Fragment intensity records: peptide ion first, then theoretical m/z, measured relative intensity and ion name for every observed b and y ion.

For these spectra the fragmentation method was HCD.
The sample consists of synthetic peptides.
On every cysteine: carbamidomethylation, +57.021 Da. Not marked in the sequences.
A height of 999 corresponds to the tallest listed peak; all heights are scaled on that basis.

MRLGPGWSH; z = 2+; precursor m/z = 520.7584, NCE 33
> 156.077 999 = y1
> 885.440 204 = b8
> 243.109 194 = y2
> 798.408 139 = b7
> 612.329 74 = b6
> 288.149 52 = b2
> 458.254 29 = b4

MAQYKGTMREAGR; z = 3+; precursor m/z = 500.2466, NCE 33
> 584.798 999 = y10++
> 648.828 919 = y11++
> 684.346 794 = y12++
> 503.267 463 = y9++
> 439.219 376 = y8++
> 203.085 142 = b2
> 331.143 118 = b3
> 175.119 97 = y1
> 303.178 75 = y3
> 410.708 43 = y7++
> 432.220 30 = y4
> 360.185 15 = y6++

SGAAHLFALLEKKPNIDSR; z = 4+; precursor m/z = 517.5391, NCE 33
> 701.358 999 = y6
> 262.151 618 = y2
> 755.383 497 = b8
> 600.341 444 = y10++
> 543.799 277 = y9++
> 479.277 245 = y8++
> 660.706 204 = y18+++
> 868.468 196 = b9
> 684.346 187 = b7
> 829.453 183 = y7
> 656.883 176 = y11++
> 594.340 175 = y15+++
> 765.936 165 = y13++
> 692.401 156 = y12++
> 145.061 131 = b2
> 415.230 131 = y7++
> 537.278 131 = b6
> 400.563 126 = y10+++
> 822.478 125 = y14++
> 424.194 122 = b5
> 641.699 118 = y17+++
> 216.098 97 = b3
> 438.258 96 = y11+++
> 618.019 83 = y16+++
> 377.178 69 = y3
> 351.182 67 = y6++
> 957.548 57 = y8
> 175.119 51 = y1
> 490.262 43 = y4
> 1086.590 33 = y9
> 378.195 33 = b8++
> 548.654 32 = y14+++
> 342.677 32 = b7++
> 510.959 28 = y13+++
> 683.896 22 = b13++
> 891.007 20 = y15++
> 461.937 19 = y12+++
> 981.552 17 = b10
> 212.601 15 = b5++
> 269.143 15 = b6++
> 287.135 14 = b4
> 1199.674 14 = y10
> 362.868 11 = y9+++